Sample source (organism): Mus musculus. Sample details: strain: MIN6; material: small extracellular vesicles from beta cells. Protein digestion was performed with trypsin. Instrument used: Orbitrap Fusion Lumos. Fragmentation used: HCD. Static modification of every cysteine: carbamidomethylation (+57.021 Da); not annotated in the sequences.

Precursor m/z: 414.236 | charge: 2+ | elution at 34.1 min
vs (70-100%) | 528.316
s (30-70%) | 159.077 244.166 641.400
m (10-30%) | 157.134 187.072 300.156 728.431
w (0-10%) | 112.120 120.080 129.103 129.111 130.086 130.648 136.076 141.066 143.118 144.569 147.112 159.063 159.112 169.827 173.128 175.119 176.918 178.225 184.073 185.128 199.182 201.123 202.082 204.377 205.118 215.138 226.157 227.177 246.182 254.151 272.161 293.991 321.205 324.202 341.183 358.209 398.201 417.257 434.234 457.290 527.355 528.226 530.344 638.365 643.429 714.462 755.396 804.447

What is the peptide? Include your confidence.
1. DAILGNPK (confidence 95%)

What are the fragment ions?
y1-H2O: 129.10
y1-NH3: 130.09
y1: 147.11
internal AI-CO: 157.13
a2: 159.08
internal AI: 185.13
b2: 187.07
internal IL-CO: 199.18
y2-H2O: 226.16
internal IL: 227.18
y2: 244.17
a3: 272.16
b3: 300.16
y6++: 321.21
y3-NH3: 341.18
y3: 358.21
y4-NH3: 398.20
y5: 528.32
y6: 641.40